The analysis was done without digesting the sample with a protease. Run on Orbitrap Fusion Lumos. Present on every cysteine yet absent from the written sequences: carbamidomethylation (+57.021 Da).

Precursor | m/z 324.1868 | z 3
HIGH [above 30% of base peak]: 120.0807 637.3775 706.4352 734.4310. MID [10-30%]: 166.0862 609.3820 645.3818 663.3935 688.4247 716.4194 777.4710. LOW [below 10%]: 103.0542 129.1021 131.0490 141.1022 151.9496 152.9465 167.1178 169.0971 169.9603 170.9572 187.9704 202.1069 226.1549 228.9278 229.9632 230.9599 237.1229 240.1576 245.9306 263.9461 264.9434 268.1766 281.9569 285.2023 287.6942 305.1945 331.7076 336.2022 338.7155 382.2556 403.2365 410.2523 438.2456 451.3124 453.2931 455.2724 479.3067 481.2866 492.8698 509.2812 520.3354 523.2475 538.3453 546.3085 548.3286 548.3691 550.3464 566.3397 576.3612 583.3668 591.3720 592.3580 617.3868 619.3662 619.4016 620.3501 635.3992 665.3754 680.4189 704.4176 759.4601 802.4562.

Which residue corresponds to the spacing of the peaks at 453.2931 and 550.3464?
Observed difference: 97.0533. Matching residue: proline (P). Residue mass: 97.0528.

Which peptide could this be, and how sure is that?
APKRPPSAF (prob. 0.99)

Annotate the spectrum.
120.0807: imm. F
141.1022: a2
166.0862: y1
169.0971: b2
237.1229: y2
382.2556: internal PKR
403.2365: b8(2+)
438.2456: internal RPPS
453.2931: b4
479.3067: internal PKRP
550.3464: b5
576.3612: internal PKRPP
663.3935: internal PKRPPS
706.4352: a7
716.4194: b7-H2O
734.4310: b7
802.4562: y7

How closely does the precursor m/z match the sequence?
Calculation gives m/z 324.1871, hence an error of -1.1 ppm.

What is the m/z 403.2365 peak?
The peak at m/z 403.2365 belongs to b8(2+), i.e. the first 8 residues (APKRPPSA), charge 2+.

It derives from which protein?
High mobility group protein B1 (HMGB1, P09429), residues 94 to 102; it is shared, with other genes numbering 2.

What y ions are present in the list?
y1, y2 and y7.